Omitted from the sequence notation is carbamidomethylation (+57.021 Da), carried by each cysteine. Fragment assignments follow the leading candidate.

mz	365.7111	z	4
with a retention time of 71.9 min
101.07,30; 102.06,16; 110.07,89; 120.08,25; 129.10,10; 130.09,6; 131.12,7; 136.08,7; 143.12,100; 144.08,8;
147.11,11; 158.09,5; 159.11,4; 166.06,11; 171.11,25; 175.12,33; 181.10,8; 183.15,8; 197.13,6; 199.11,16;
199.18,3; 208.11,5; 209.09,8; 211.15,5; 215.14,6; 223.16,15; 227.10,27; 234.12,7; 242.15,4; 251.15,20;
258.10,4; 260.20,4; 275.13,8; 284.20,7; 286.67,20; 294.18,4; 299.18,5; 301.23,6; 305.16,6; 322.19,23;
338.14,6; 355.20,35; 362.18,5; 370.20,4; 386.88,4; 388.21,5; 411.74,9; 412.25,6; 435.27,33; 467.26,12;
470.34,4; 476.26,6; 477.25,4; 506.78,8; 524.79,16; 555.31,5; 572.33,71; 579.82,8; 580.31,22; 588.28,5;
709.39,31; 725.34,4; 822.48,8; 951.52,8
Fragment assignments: y1 175.12, y2 322.19, y3 435.27, y4 572.33, y4²⁺ 286.67, y5 709.39, y5²⁺ 355.20, y6 822.48, y6²⁺ 411.74, y7 951.52, y7²⁺ 476.26, y8²⁺ 524.79, b2 171.11, b3 284.20, y1-NH3 158.09, y2-NH3 305.16, y4-NH3 555.31, y7-H2O²⁺ 467.26, y9-H2O²⁺ 579.82, y9-NH3²⁺ 580.31, a2 143.12, int PE-CO 199.11, int PE-H2O 209.09, int IH-CO 223.16, int PE 227.10, int IQ 242.15, int IH 251.15, int HH 275.13, int GIQ 299.18, int IHH 388.21, int PEIH 477.25, Q immonium 101.07, E immonium 102.06, H immonium 110.07, F immonium 120.08
Likeliest peptide: IGIQPEIHHIFR - 99%
Mods: none; Calculated mass: 1458.8096 Da; Precursor error: +3.9 ppm; Explained intensity: 81%; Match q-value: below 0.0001; Precursor neutral mass: 1458.815 Da

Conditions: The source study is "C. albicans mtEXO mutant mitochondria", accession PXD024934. Taxonomy: Candida albicans. Sample conditions: material: isolated mitochondria; extract: FASP trypsin digest. Cleavage enzyme: trypsin. Fragment spectra were generated by HCD and measured on LTQ Orbitrap Elite.